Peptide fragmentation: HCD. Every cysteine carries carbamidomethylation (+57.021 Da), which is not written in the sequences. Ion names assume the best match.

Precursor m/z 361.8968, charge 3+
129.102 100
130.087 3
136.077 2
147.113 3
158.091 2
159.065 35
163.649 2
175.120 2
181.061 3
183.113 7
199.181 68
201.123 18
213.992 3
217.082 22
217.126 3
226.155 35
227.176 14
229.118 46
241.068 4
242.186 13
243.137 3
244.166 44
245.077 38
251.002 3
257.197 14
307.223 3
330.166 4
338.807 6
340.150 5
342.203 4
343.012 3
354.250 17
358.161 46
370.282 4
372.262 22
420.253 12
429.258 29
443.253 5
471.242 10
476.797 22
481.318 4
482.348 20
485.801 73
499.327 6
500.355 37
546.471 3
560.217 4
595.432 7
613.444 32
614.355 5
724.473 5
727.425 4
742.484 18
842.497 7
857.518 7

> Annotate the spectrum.
147.113: y1+
244.166: y2+
372.262: y3+
500.355: y4+
613.444: y5+
307.223: y5++
742.484: y6+
857.518: y7+
429.258: y7++
485.801: y8++
227.176: b2+
342.203: b3+
471.242: b4+
129.102: y1-H2O+
130.087: y1-NH3+
226.155: y2-H2O+
354.250: y3-H2O+
482.348: y4-H2O+
724.473: y6-H2O+
420.253: y7-H2O++
476.797: y8-H2O++
199.181: a2+
443.253: a4+
201.123: LD-CO internal
217.082: DE-CO internal
229.118: LD internal
242.186: IK internal
245.077: DE internal
257.197: KK internal
340.150: LDE-H2O internal
358.161: LDE internal
370.282: IKK internal
499.327: EIKK internal

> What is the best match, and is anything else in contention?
{"ILDEIKKPK": "99%"}

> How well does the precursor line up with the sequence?
Theory gives m/z 361.8973; the error is then -1.3 ppm.

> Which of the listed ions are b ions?
b2, b3 and b4.

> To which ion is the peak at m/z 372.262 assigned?
That peak, m/z 372.262, is y3+: the last 3 residues (KPK), charge 1+.